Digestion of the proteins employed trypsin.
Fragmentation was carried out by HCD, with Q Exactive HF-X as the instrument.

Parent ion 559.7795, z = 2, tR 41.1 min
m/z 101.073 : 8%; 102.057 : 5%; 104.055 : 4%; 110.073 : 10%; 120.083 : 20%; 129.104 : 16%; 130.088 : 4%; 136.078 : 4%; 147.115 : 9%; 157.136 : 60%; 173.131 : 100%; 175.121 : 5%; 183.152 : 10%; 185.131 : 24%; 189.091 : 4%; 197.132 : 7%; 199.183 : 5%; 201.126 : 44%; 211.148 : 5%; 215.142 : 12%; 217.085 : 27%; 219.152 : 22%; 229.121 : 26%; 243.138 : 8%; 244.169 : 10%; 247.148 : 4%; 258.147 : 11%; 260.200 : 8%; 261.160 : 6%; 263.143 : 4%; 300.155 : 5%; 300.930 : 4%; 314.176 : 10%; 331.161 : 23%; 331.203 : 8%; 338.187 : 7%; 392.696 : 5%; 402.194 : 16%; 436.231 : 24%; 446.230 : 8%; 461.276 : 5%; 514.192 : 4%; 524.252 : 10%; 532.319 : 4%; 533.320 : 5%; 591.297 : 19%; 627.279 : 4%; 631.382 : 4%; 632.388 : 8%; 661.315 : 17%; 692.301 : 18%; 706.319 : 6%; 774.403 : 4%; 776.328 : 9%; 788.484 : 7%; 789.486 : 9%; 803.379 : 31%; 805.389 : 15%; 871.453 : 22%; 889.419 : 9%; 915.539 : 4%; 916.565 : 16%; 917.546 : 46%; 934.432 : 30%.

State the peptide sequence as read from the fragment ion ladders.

The precursor, m/z 559.7795 with charge state 2+, has neutral mass 1117.544 Da.

Starting from water plus a proton (19.018), the y series reads from the C-terminus:
y1 147.115: +128.097 = K
y2 244.169: +97.054 = P
y3 331.203: +87.034 = S
y4 446.230: +115.027 = D
y6 692.301: +246.071 = a gap consistent with D + M
y7 805.389: +113.088 = L/I
y8 934.432: +129.043 = E
MH+ minus the last y ion: 184.12 = a gap consistent with A + L/I

b series, reading in from the N-terminus, initial value a proton (1.007):
b2 185.131: +184.124 = a gap consistent with A + L/I
b3 314.176: +129.045 = E

Reading, N- to C-terminus: <gap 184.124>EL<gap 246.071>DSPK (unresolved stretches are given as masses). Leu and Ile weigh the same, so both are written L.

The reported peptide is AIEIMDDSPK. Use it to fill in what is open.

184.124: AI, 184.121 by calculation
246.071: MD, 246.067 by calculation
The peptide's calculated mass is 1117.533 Da.

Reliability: very high
Peaks accounted for:
E immonium 102.057
M immonium 104.055
y(1)-H2O 129.104
y(1)-NH3 130.088
y(1) 147.115
a(2) 157.136
b(2) 185.131
y(2) 244.169
b(3) 314.176
y(3) 331.203
y(4) 446.230
y(6) 692.301
y(7) 805.389
y(8) 934.432